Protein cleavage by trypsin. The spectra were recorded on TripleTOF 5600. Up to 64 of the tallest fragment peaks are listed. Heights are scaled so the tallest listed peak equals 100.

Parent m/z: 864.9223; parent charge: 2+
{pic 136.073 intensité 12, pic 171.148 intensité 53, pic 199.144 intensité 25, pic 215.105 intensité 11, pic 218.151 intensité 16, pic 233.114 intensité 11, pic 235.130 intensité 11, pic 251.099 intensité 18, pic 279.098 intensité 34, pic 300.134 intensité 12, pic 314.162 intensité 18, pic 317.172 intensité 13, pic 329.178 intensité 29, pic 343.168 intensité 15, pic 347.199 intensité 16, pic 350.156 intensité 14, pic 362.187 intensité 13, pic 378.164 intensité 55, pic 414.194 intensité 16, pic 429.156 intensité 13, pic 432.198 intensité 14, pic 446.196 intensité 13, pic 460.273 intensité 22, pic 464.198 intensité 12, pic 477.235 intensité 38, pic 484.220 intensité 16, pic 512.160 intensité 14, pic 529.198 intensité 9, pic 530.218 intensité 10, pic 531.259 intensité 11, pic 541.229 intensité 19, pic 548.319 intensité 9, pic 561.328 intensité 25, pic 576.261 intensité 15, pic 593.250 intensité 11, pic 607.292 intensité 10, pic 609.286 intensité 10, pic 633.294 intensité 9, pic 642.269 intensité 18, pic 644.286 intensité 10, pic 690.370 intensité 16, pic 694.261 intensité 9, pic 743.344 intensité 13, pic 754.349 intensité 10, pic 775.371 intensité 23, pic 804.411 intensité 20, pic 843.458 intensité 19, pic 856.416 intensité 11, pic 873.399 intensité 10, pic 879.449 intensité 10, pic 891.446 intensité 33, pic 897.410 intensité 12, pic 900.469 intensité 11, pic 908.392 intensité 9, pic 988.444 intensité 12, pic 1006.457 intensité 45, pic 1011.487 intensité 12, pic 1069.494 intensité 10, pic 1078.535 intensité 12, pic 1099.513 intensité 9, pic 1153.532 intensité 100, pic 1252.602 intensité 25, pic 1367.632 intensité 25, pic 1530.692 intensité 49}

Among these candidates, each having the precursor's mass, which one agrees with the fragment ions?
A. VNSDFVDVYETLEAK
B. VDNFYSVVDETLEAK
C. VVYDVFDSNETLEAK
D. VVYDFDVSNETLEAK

Choice C (VVYDVFDSNETLEAK).

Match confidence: 99%
Fragment matches: imm(Y) 136.073 | a2 171.148 | b2 199.144 | y2 218.151 | int YD 279.098 | y3-H2O 329.178 | y3 347.199 | int VYD 378.164 | y4 460.273 | b4 477.235 | y5 561.328 | y6 690.370 | y7 804.411 | parent-NH3(2+) 856.416 | y8 891.446 | y9-H2O 988.444 | y9 1006.457 | y10 1153.532 | y11 1252.602 | y12 1367.632 | y13 1530.692